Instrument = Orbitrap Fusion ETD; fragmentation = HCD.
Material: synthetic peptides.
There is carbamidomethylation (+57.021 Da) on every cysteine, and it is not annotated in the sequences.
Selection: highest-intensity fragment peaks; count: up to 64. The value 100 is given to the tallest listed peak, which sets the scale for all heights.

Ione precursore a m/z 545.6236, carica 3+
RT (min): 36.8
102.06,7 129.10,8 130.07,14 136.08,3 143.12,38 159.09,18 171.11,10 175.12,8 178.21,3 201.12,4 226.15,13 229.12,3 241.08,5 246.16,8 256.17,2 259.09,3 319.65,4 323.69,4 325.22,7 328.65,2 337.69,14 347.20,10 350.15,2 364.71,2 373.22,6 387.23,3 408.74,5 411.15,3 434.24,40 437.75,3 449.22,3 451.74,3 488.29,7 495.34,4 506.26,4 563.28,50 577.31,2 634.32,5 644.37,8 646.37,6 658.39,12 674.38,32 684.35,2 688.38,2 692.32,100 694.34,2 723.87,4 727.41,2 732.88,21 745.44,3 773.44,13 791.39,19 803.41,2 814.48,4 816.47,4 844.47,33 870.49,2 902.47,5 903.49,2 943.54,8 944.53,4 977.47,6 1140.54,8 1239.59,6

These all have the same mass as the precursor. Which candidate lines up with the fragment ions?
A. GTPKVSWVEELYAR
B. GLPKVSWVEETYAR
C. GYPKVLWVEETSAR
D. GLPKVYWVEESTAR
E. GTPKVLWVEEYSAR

D - GLPKVYWVEESTAR. The matched b and y ions number 2 for A, 8 for B, 10 for C, 16 for D and 2 for E.

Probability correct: 0.99
Peaks accounted for: 102.06 is immonium E | 136.08 is immonium Y | 143.12 is a2 | 159.09 is immonium W | 171.11 is b2 | 175.12 is y1 | 201.12 is internal VE-CO | 226.15 is internal PK | 229.12 is internal VE | 241.08 is internal EE-H2O | 246.16 is y2 | 259.09 is internal EE | 325.22 is internal PKV | 347.20 is y3 | 350.15 is internal YW | 434.24 is y4 | 449.22 is internal VYW | 488.29 is internal PKVY | 563.28 is y5 | 577.31 is internal KVYW | 658.39 is b6 | 674.38 is internal PKVYW | 684.35 is y11++ | 692.32 is y6 | 723.87 is y12-H2O++ | 732.88 is y12++ | 773.44 is internal PKVYWV | 791.39 is y7 | 816.47 is a7 | 844.47 is b7 | 943.54 is b8 | 944.53 is b8 isotope | 977.47 is y8 | 1140.54 is y9 | 1239.59 is y10